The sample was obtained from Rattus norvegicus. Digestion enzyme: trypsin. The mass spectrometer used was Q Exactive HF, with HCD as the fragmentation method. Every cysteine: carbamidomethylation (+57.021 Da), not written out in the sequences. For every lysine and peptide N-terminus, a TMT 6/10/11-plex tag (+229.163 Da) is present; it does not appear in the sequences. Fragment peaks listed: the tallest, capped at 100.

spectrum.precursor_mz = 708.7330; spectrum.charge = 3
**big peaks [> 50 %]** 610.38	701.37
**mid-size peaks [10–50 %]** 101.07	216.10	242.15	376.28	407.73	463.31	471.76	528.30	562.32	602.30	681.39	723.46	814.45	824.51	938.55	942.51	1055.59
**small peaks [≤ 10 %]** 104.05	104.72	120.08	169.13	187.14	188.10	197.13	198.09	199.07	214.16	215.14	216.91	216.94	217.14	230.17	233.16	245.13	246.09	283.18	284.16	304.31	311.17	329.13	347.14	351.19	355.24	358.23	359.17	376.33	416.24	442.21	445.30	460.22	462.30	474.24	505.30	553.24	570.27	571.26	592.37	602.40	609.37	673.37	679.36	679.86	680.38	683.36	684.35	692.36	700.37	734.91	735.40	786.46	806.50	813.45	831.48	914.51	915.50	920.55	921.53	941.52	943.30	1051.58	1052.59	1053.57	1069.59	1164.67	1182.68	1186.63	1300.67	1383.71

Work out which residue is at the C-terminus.
Lysine, symbol K.

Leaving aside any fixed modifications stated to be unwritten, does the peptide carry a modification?
No, there is none to report.

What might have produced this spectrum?
EDQVIQLMNTIFSK [99%]

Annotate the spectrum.
- y3, 610.38
- b4, 701.37
- b6, 942.51
- y2, 463.31
- b5, 814.45
- y4, 723.46
- y1, 376.28
- b7, 1055.59
- b3, 602.30
- int(IQ), 242.15
- y6, 938.55
- int(NT), 216.10
- y5, 824.51
- immonium Q, 101.07
- b8, 1186.63
- tag ion, 230.17
- immonium M, 104.05
- int(NT-H2O), 198.09
- int(MNT-H2O), 329.13
- y6-NH3, 921.53
- int(MNT), 347.14
- y6-H2O, 920.55
- y7, 1069.59
- b2, 474.24
- immonium F, 120.08
- a4, 673.37
- int(MN), 246.09
- y7-H2O, 1051.58
- int(TI-H2O), 197.13
- b10-H2O, 1383.71
- int(LM), 245.13
- a6, 914.51
- b9, 1300.67
- int(TI-CO), 187.14
- y3-H2O, 592.37
- int(IQ-CO), 214.16
- a5, 786.46
- b4-H2O, 683.36
- int(LM-CO), 217.14
- int(TI), 215.14
- y8, 1182.68
- int(LMN), 359.17
- y5-H2O, 806.50
- int(LMNT), 460.22
- int(NT-CO), 188.10
- int(IQL), 355.24
- y2-H2O, 445.30
- y8-H2O, 1164.67

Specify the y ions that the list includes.
y1, y2, y3, y4, y5, y6, y7 and y8.

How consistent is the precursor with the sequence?
The calculated m/z equals 708.7307; accordingly, the error equals +3.3 ppm.